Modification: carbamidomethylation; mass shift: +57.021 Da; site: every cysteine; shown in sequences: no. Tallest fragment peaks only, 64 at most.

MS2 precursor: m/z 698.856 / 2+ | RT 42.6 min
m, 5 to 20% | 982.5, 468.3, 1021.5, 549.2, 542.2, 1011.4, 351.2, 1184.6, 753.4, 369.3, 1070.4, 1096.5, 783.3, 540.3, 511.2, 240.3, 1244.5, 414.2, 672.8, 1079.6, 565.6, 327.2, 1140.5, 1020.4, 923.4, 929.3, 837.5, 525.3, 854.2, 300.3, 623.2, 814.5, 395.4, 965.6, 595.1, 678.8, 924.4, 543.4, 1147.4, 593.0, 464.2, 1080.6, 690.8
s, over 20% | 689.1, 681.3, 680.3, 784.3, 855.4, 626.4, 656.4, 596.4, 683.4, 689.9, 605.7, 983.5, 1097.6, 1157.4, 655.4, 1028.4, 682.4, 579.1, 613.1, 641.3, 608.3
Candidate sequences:
  DALNQATSQVESK[Label:13C(6)], probability 0.99
PTMs: a heavy SILAC label on K13
Molecular formula: C50[13C]6H95N17O24
Theoretical neutral mass: 1395.6937 Da
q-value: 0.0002
Source protein: Ribosome-binding protein 1 (Rrbp1, Q99PL5)
Assignments: 784.3 -> y(7), 855.4 -> y(8), 596.4 -> y(5), 683.4 -> y(6), 605.7 -> y(11) 2+, 983.5 -> y(9), 1097.6 -> y(10), 1157.4 -> b(11), 1028.4 -> b(10), 613.1 -> b(6), 641.3 -> y(12) 2+, 468.3 -> y(4), 549.2 -> y(10) 2+, 542.2 -> b(5), 1011.4 -> b(10)-NH3, 351.2 -> y(3)-H2O, 369.3 -> y(3), 783.3 -> b(8)-H2O, 240.3 -> y(2), 1244.5 -> b(12), 414.2 -> b(4), 1079.6 -> y(10)-H2O, 1140.5 -> b(11)-NH3, 929.3 -> b(9), 837.5 -> y(8)-H2O, 525.3 -> b(5)-NH3, 300.3 -> b(3), 965.6 -> y(9)-H2O, 595.1 -> b(6)-H2O, 543.4 -> b(5) iso1

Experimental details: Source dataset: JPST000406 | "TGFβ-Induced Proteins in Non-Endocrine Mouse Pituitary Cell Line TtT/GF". The sample was prepared from Mus musculus. Sample details: strain: TtT/GF; material: cultured cells; silac mix: vehicle (light) and SB431542 TGFβ receptor I inhibitor (heavy); fraction: fraction 2. Enzyme: trypsin. MS instrument: LTQ Orbitrap. Fragment m/z values are accurate only to about 0.5.